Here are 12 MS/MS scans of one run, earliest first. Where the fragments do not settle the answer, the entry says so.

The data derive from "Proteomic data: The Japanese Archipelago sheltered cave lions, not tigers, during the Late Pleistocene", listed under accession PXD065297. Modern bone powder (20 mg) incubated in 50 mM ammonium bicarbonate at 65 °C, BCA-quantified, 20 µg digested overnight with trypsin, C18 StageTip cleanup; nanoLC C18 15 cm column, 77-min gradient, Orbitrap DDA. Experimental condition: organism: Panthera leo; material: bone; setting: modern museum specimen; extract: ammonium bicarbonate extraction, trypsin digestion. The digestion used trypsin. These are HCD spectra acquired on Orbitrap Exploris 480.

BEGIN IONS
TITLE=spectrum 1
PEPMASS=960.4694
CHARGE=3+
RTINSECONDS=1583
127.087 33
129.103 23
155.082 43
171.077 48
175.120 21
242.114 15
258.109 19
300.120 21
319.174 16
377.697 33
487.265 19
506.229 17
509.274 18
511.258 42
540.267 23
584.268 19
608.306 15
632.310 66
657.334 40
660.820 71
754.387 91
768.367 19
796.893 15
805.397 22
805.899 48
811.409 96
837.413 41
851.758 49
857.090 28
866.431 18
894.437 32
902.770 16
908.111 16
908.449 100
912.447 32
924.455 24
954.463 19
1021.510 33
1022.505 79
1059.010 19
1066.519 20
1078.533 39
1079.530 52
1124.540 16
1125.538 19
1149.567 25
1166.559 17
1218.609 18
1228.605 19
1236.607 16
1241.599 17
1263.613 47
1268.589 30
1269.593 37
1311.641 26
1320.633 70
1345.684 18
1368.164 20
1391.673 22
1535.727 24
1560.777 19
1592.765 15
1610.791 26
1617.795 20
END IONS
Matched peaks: a2+ (127.087); b2+ (155.082); internal P[+15.9949]G (171.077); y1+ (175.120); internal GPS (242.114); y3+ (319.174); y8++ (377.697); y5+ (487.265); internal PVGPTG (509.274); y12++ (540.267); y14++ (632.310); y7+ (657.334); y15++ (660.820); y8+ (754.387); y18++ (768.367); y9+ (811.409); y20++ (866.431); y11+ (1022.505); y12+ (1079.530); y13+ (1166.559); b14-NH3+ (1228.605); b29-H2O++ (1236.607); y14+ (1263.613); y15+ (1320.633); y16+ (1391.673); y18+ (1535.727)
Potential peptides:
1) GPKGENGPVGPTGPVGSAGPSGPNGPP[+15.9949]GPAGSR - tentative, 40%
2) something unlisted - tentative, 60%

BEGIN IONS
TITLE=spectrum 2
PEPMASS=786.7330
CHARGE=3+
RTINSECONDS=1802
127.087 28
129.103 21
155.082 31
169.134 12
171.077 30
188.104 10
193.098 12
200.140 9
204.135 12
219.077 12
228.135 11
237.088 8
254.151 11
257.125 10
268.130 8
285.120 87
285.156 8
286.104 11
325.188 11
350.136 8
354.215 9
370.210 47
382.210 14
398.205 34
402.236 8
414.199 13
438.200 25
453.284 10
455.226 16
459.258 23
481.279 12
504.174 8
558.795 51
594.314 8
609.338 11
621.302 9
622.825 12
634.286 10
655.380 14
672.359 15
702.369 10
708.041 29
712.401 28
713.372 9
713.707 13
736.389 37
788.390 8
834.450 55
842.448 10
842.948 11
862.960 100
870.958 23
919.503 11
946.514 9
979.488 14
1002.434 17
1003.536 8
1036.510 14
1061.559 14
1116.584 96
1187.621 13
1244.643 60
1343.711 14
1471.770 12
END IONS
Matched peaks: no ion series assigned
Potential peptides: unidentified

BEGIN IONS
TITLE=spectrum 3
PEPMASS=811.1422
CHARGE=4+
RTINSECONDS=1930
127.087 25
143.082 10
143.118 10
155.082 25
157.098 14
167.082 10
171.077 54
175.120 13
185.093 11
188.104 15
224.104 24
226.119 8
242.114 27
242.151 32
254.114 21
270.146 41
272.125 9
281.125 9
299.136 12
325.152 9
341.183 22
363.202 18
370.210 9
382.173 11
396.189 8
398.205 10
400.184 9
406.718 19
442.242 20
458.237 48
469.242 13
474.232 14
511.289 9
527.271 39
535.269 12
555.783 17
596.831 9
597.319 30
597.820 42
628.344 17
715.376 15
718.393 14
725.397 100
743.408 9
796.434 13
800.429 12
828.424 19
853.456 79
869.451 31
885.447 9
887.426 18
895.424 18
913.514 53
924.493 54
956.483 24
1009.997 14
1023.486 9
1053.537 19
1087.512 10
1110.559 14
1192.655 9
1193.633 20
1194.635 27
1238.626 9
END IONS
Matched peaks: no ion series assigned
Potential peptides: unidentified

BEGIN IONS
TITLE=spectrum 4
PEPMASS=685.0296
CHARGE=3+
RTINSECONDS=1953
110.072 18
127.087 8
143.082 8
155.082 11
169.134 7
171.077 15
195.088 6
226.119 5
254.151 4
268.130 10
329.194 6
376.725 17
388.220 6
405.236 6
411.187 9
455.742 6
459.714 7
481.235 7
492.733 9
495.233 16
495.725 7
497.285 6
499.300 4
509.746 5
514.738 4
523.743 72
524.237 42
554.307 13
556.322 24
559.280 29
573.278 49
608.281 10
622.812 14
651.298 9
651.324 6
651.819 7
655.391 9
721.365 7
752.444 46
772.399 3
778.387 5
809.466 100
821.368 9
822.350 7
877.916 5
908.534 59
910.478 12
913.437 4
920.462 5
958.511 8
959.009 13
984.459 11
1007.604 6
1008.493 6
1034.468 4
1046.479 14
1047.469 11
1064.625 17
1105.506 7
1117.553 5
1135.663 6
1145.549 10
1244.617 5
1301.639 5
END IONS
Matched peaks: H immonium (110.072); internal GP-CO (127.087); internal P[+15.9949]G-CO (143.082); internal GP (155.082); internal P[+15.9949]G (171.077); b2+ (195.088); internal GPA (226.119); internal VGP (254.151); internal P[+15.9949]GP (268.130); y3+ (329.194); y8++ (376.725); y9++ (405.236); b8++ (411.187); b9++ (459.714); b10++ (495.233); y5+ (499.300); b11-H2O++ (514.738); b11++ (523.743); y6+ (556.322); b12++ (573.278); b13++ (622.812); b6+ (651.298); b14++ (651.324); y7+ (655.391); y8+ (752.444); y9+ (809.466); b8+ (821.368); y10+ (908.534); y21++ (958.511); y21++ isotope (959.009); y11+ (1007.604); b11+ (1046.479); y12+ (1064.625); a12+ (1117.553); y13+ (1135.663); b12+ (1145.549); b13+ (1244.617); b14+ (1301.639)
Potential peptides:
1) HGNRGEP[+15.9949]GPAGVVGPVGAVGPR - fair, 75%
2) something unlisted - speculative, 25%

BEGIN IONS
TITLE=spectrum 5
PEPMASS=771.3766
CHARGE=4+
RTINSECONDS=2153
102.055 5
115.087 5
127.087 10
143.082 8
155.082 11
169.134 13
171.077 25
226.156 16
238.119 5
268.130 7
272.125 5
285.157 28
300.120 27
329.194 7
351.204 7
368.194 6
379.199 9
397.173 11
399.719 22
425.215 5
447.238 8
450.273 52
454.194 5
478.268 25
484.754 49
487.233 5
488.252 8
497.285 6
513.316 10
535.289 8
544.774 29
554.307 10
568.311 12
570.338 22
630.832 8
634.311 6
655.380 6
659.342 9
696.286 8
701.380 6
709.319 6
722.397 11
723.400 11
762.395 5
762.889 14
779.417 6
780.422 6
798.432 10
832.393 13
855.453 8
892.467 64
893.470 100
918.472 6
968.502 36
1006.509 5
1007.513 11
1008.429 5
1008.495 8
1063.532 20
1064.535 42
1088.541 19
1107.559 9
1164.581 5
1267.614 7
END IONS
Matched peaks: E immonium (102.055); a2+ (127.087); b2+ (155.082); internal GPP[+15.9949] (268.130); internal P[+15.9949]GE (300.120); internal PP[+15.9949]GE (397.173); y8++ (399.719); y10++ (484.754); y5+ (513.316); y6+ (570.338); y13++ (634.311); y7+ (701.380); y8+ (798.432); y17++ (832.393); y9+ (855.453); y10+ (968.502); b11+ (1008.495); b12+ (1107.559); b13+ (1164.581); y13+ (1267.614)
Potential peptides:
1) GPQGLQGQQGGVGPTGPP[+15.9949]GEP[+15.9949]GEP[+15.9949]GPMGPIGAR - speculative, 35%
2) something unlisted - fair, 65%

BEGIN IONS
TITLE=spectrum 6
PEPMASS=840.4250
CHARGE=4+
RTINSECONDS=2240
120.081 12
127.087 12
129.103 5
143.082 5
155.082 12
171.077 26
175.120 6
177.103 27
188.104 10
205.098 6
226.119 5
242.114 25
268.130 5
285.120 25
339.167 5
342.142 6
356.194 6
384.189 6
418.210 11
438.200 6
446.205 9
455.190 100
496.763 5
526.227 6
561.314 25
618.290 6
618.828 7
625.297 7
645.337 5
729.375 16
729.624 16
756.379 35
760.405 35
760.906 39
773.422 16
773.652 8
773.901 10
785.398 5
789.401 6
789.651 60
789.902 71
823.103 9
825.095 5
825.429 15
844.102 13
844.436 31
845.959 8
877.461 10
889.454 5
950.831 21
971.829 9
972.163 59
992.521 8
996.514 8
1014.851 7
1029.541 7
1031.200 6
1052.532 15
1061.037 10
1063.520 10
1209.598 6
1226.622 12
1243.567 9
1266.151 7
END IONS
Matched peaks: F immonium (120.081); y1+ (175.120); a2+ (177.103); b2+ (205.098); a5+ (418.210); b5+ (446.205); y12++ (561.314); y13++ (618.828); y16++ (760.405); y16++ isotope (760.906); y34++++ (789.401); y26+++ (825.095); y27+++ (844.102); y27+++ isotope (844.436); y31+++ (971.829); y22++ (1052.532)
Potential peptides:
1) GFP[+15.9949]GAP[+15.9949]GNVGP[+15.9949]AGKEGPMGLP[+15.9949]GIDGRP[+15.9949]GPIGPAGAR - speculative, 30%
2) something unlisted - fair, 70%

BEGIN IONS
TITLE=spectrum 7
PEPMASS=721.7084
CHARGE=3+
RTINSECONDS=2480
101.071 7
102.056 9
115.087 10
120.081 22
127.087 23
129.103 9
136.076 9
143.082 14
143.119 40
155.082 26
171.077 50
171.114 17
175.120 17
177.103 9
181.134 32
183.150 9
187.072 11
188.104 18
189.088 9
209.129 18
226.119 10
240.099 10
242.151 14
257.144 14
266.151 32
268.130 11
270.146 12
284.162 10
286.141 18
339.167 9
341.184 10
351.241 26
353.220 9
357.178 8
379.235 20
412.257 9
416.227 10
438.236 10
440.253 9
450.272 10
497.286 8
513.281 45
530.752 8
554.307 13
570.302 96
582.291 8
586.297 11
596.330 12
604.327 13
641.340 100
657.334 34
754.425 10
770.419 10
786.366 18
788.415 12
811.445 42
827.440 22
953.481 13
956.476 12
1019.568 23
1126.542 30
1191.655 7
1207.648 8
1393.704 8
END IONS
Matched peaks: no ion series assigned
Potential peptides: not identified

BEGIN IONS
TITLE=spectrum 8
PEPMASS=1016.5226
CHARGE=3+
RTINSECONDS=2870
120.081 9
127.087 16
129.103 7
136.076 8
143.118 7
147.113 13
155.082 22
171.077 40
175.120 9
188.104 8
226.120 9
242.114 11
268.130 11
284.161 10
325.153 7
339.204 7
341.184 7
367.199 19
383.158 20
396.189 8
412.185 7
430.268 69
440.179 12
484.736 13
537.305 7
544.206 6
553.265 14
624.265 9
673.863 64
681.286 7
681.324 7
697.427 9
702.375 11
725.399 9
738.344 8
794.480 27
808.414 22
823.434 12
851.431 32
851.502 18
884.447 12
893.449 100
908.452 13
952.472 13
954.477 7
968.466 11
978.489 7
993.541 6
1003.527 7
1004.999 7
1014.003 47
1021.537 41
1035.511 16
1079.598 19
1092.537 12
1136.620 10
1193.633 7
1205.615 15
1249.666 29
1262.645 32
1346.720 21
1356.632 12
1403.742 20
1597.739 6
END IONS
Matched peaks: internal GP-CO (127.087); y1-H2O+ (129.103); a2+ (143.118); y1+ (147.113); internal GP (155.082); internal P[+15.9949]G (171.077); internal P[+15.9949]GA (242.114); internal P[+15.9949]GP (268.130); b3+ (284.161); internal GPP[+15.9949]G (325.153); b4+ (341.184); internal P[+15.9949]GPV (367.199); internal P[+15.9949]GPD (383.158); internal P[+15.9949]GAP[+15.9949]G (412.185); y4+ (430.268); internal P[+15.9949]GPDG (440.179); b6+ (537.305); internal P[+15.9949]GPVGE (553.265); y14++ (673.863); y7+ (697.427); y15++ (702.375); y8+ (794.480); y17++ (808.414); a9+ (823.434); b9+ (851.431); y9+ (851.502); y19-H2O++ (884.447); y19++ (893.449); b10+ (908.452); a11+ (993.541); b11-H2O+ (1003.527); y22-H2O++ (1004.999); y22++ (1014.003); b11+ (1021.537); y11+ (1079.598); y12+ (1136.620); y13+ (1249.666); b14+ (1262.645); y14+ (1346.720); y15+ (1403.742)
Potential peptides:
1) GIP[+15.9949]GPVGEQGLP[+15.9949]GAP[+15.9949]GPDGPP[+15.9949]GPMGPPGLP[+15.9949]GLK - speculative, 35%
2) something unlisted - fair, 65%

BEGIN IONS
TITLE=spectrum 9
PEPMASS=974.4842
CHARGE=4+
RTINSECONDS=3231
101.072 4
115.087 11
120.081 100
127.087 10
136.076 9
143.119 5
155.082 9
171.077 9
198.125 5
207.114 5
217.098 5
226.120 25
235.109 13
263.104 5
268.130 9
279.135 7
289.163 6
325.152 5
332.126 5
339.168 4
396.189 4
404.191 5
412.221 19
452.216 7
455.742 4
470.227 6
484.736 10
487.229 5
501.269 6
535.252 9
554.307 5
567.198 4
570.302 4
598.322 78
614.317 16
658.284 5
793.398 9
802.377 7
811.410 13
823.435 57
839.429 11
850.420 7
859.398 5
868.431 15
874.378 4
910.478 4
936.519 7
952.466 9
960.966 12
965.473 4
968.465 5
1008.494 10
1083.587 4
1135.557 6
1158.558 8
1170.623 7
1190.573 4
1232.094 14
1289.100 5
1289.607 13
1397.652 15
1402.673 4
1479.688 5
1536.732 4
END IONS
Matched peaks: Q immonium (101.072); F immonium (120.081); internal GP-CO (127.087); internal GP (155.082); internal P[+15.9949]G (171.077); internal PQ-CO (198.125); internal FS-CO (207.114); internal FS-H2O (217.098); internal PQ (226.120); internal FS (235.109); internal FD (263.104); internal GPP[+15.9949] (268.130); internal GPP[+15.9949]G (325.152); internal GPPS (339.168); internal PPSGG (396.189); y7++ (412.221); internal PPQE (452.216); b5+ (487.229); y4+ (501.269); internal PP[+15.9949]GPP[+15.9949]G (535.252); y5+ (598.322); b9-H2O+ (793.398); b9+ (811.410); y7+ (823.435); b10-H2O+ (850.420); b10+ (868.431); y8+ (936.519); b22++ (960.966); y9+ (1083.587); b13+ (1135.557); b27++ (1158.558); y10+ (1170.623); b28++ (1232.094); b29++ (1289.607); b31-H2O++ (1397.652); b16+ (1402.673); b33++ (1536.732)
Potential peptides:
1) GRTGDAGPVGPP[+15.9949]GPP[+15.9949]GP[+15.9949]PGPPGPPSGGFDFSFLPQPPQEK - speculative, 10%
2) GRTGDAGPVGPP[+15.9949]GP[+15.9949]PGPP[+15.9949]GPPGPPSGGFDFSFLPQPPQEK - speculative, 10%
3) GRTGDAGPVGPP[+15.9949]GP[+15.9949]PGPPGPP[+15.9949]GPPSGGFDFSFLPQPPQEK - speculative, 10%
4) something unlisted - fair, 70%

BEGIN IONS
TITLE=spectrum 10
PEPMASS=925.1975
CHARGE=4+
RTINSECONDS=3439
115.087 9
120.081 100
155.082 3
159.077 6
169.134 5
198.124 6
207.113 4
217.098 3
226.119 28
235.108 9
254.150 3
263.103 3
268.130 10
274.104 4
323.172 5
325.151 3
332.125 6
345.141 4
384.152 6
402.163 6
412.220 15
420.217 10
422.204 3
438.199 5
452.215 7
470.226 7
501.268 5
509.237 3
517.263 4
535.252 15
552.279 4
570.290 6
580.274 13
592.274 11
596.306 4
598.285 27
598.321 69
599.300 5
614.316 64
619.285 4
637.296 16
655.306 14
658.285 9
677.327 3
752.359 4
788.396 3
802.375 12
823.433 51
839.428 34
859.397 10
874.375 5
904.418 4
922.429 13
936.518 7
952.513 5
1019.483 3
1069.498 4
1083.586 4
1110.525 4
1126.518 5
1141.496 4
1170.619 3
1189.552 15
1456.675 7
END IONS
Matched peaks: F immonium (120.081); internal GP (155.082); b2+ (159.077); internal PQ-CO (198.124); internal FS-CO (207.113); internal FS-H2O (217.098); internal PQ (226.119); internal FS (235.108); internal GPV (254.150); internal FD (263.103); internal GPP[+15.9949] (268.130); b3+ (274.104); internal PQP (323.172); internal GPP[+15.9949]G (325.151); b4+ (345.141); b5-H2O+ (384.152); b5+ (402.163); y7++ (412.220); internal P[+15.9949]GPP[+15.9949]G (438.199); internal PPQE (452.215); y4+ (501.268); internal P[+15.9949]GPPSG (509.237); internal PP[+15.9949]GPP[+15.9949]G (535.252); a7+ (570.290); b7-H2O+ (580.274); b7+ (598.285); y5+ (598.321); b8-H2O+ (637.296); b8+ (655.306); internal PQPPQE (677.327); b9+ (752.359); y7+ (823.433); b11-H2O+ (904.418); b11+ (922.429); y8+ (936.518); b12+ (1019.483); y9+ (1083.586); y10+ (1170.619); b14+ (1189.552); b17+ (1456.675)
Potential peptides:
1) TGDAGPVGPP[+15.9949]GPP[+15.9949]GPP[+15.9949]GPP[+15.9949]GPPSGGFDFSFLPQPPQEK - speculative, 35%
2) something unlisted - fair, 65%

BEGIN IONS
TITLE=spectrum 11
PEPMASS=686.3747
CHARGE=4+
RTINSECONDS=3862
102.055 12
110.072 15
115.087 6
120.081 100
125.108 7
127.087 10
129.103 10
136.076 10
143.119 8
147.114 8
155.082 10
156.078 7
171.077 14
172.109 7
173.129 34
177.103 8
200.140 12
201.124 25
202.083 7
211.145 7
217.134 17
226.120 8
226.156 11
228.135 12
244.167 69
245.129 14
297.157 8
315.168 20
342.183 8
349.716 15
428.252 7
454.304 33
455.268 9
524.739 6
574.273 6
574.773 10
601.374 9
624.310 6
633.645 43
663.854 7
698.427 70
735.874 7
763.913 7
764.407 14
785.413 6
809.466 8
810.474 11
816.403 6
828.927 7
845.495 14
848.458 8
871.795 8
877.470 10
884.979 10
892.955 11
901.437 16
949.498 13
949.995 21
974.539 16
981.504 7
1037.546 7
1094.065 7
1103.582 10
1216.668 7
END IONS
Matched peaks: E immonium (102.055); H immonium (110.072); F immonium (120.081); y1-H2O+ (129.103); y1+ (147.114); a2+ (173.129); internal NL-CO (200.140); b2+ (201.124); internal SN (202.083); internal PL (211.145); internal FP-CO (217.134); y2-H2O+ (226.156); internal NL (228.135); y2+ (244.167); internal FP (245.129); b3-H2O+ (297.157); b3+ (315.168); internal PFP (342.183); y6++ (349.716); b4+ (428.252); y4+ (454.304); internal PFPL (455.268); y5+ (601.374); y6+ (698.427); b13++ (763.913); y7+ (845.495); b15++ (884.979); b16++ (949.498); b16++ isotope (949.995); y8+ (974.539); y17++ (1037.546); y9+ (1103.582); y10+ (1216.668)
Potential peptides:
1) LSNLLQLHLQHNN[+0.9840]LEEFPFPLPK - speculative, 30%
2) LSNLLQLHLQHN[+0.9840]NLEEFPFPLPK - speculative, 30%
3) LSNLLQLHLQ[+0.9840]HNNLEEFPFPLPK - speculative, 30%
4) LSNLLQ[+0.9840]LHLQHNNLEEFPFPLPK - speculative, 5%

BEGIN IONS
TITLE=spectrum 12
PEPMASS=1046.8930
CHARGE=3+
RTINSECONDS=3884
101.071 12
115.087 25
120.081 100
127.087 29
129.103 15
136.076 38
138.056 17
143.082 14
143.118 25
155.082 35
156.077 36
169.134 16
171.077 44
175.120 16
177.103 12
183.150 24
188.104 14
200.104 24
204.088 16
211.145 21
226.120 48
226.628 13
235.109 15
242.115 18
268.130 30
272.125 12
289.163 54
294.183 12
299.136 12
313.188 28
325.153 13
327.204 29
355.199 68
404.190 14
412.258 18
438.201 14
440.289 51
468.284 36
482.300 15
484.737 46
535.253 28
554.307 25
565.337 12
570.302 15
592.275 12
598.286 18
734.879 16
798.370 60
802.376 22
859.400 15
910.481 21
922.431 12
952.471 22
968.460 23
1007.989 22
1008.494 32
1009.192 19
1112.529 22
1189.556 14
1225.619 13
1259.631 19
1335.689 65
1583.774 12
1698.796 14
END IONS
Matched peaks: F immonium (120.081); y1-H2O+ (129.103); Y immonium (136.076); a2+ (183.150); b2+ (211.145); internal PSG (242.115); y2+ (294.183); a4+ (327.204); b4+ (355.199); a5+ (440.289); b5+ (468.284); internal PASLL (482.300); b6+ (565.337); y12++ (734.879); y6+ (798.370); y9+ (1112.529); y10+ (1225.619); y11-H2O+ (1335.689)
Potential peptides:
1) LPSGLPASLLTLYLDNN[+0.9840]KISNIPDEYFK picked at isotope +2 - tentative, 50%
2) LPSGLPASLLTLYLDN[+0.9840]NKISNIPDEYFK picked at isotope +2 - speculative, 35%
3) LPSGLPASLLTLYLDNNKISNIPDEYFK picked at isotope +3 - speculative, 5%